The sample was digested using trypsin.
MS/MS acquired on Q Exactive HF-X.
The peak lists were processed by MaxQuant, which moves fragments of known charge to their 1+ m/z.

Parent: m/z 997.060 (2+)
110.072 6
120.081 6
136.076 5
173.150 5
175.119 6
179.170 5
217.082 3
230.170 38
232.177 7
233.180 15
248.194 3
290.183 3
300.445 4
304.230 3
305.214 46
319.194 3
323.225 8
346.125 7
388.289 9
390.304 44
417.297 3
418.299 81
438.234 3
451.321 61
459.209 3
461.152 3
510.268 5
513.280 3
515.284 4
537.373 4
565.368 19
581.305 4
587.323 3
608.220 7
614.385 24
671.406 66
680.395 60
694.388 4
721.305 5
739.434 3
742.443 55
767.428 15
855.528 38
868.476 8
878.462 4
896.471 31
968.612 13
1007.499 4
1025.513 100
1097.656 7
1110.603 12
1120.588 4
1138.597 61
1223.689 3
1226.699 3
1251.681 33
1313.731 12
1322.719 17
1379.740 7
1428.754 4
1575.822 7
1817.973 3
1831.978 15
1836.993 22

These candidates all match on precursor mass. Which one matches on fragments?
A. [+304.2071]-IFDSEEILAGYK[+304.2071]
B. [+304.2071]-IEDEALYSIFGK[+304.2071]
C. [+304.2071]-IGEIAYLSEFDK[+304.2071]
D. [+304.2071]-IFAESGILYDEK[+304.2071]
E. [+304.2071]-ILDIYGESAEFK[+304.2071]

Chosen: A ([+304.2071]-IFDSEEILAGYK[+304.2071]).

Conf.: very strong
Peak identities: 1025.513 is b6 | 418.299 is b1 | 671.406 is y3 | 1138.597 is b7 | 451.321 is y1 | 680.395 is b3 | 742.443 is y4 | 305.214 is tag ion | 390.304 is a1 | 855.528 is y5 | 1251.681 is b8 | 896.471 is b5 | 614.385 is y2 | 565.368 is b2 | 1322.719 is b9 | 767.428 is b4 | 968.612 is y6 | 1110.603 is a7 | 1313.731 is y9 | 868.476 is a5 | 1097.656 is y7 | 1379.740 is b10 | 346.125 is SEE internal | 1575.822 is y11 | 120.081 is F immonium | 136.076 is Y immonium | 537.373 is a2 | 1428.754 is y10 | 878.462 is b5-18 | 1120.588 is b7-18 | 1007.499 is b6-18 | 217.082 is SE internal | 459.209 is SEEI internal | 739.434 is a4 | 1223.689 is a8 | 461.152 is DSEE internal | 1226.699 is y8